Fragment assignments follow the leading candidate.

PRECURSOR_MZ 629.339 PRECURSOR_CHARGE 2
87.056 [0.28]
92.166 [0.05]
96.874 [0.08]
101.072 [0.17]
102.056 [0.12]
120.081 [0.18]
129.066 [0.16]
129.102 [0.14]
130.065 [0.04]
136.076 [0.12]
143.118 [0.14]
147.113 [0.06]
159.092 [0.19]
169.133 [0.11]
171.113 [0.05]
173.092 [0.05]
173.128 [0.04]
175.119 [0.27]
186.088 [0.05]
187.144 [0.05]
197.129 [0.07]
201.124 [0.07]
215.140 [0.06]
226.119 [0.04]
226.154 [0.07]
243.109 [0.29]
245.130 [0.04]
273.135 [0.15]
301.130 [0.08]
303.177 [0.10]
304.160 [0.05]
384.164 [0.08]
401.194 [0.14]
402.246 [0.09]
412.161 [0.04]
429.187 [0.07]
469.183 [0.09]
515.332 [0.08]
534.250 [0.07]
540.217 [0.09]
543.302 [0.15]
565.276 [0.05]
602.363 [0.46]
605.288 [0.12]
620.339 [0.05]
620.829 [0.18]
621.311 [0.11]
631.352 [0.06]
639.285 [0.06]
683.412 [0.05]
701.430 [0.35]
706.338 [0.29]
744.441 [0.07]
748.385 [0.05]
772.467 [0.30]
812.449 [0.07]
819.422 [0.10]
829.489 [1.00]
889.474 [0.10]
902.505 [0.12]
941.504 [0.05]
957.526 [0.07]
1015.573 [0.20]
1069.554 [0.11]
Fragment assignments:
mz,ion
175.12,y1 +R
303.18,y2 +Q
402.25,y3 +V
515.33,y4 +L
602.36,y5 +S
701.43,y6 +V
772.47,y7 +A
829.49,y8 +G
1015.57,y9 +W
129.07,b2 +GA
243.11,b3 +N
429.19,b4 +W
412.16,b4-NH3
469.18,b5-NH3
540.22,b6-NH3
639.29,b7-NH3
101.07,a2
401.19,a4
620.34,prec-H2O²⁺
620.83,prec-NH3²⁺
143.12,internal AV-CO
171.11,internal AV
173.13,internal SL-CO
186.09,internal AN
201.12,internal SL
273.14,internal NW-CO
301.13,internal NW
87.06,imm(N)
159.09,imm(W)
Top hit: GANWGAVSLVQR [secure, 99%]
Molecular formula: C55H88N18O16 | Calculated monoisotopic mass: 1256.6626 Da | Intensity explained: 63% | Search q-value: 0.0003 | Order not fixed by the main ion series: G1-A2
Probable second peptide in the scan: KALLGEAEEQITATEER, charge 3, m/z 630.00; its peaks: y2 304.16, y4 534.25, y5 605.29, b7 683.41, y6 706.34, b8 812.45, y7 819.42, b10 1069.55

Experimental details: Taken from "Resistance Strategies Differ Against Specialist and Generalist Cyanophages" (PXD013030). The sample: organism: Synechococcus; treatment: cyanophage infection. Digestion of the proteins employed trypsin. Instrument = Q Exactive; fragmentation = HCD.